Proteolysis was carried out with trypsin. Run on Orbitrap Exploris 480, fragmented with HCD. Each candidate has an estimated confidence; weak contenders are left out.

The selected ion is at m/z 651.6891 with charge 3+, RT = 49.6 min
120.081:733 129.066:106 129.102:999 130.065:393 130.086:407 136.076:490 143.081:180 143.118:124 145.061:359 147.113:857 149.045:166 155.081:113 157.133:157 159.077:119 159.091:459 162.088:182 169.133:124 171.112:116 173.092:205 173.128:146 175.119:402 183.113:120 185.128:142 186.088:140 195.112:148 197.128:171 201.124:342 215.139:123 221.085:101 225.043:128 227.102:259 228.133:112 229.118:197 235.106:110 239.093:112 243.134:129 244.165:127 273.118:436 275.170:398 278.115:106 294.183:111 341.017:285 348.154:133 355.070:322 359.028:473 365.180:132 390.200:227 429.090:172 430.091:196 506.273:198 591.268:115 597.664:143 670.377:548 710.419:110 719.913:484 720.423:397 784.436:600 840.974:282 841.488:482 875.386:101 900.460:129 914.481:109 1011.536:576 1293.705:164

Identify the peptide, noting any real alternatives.
SGQLEVGILRPNWLDGAK
Confidence: firm, 99%

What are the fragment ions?
129.10 -> y(1)-H2O, 130.09 -> y(1)-NH3, 145.06 -> b(2), 147.11 -> y(1), 159.09 -> immonium W, 201.12 -> y(2)-NH3, 273.12 -> b(3), 275.17 -> y(3), 390.20 -> y(4), 670.38 -> y(12)++, 719.91 -> y(13)++, 784.44 -> y(14)++, 840.97 -> y(15)++, 900.46 -> y(8)

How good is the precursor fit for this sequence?
The error is -1.3 ppm relative to the theoretical m/z of 651.6899.

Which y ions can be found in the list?
y1, y3, y4, y8, y12, y13, y14 and y15.

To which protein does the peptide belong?
Uncharacterized protein At4g14100 (At4g14100, Q67YC9), residues 98 to 115; number of other genes with the same peptide: 1.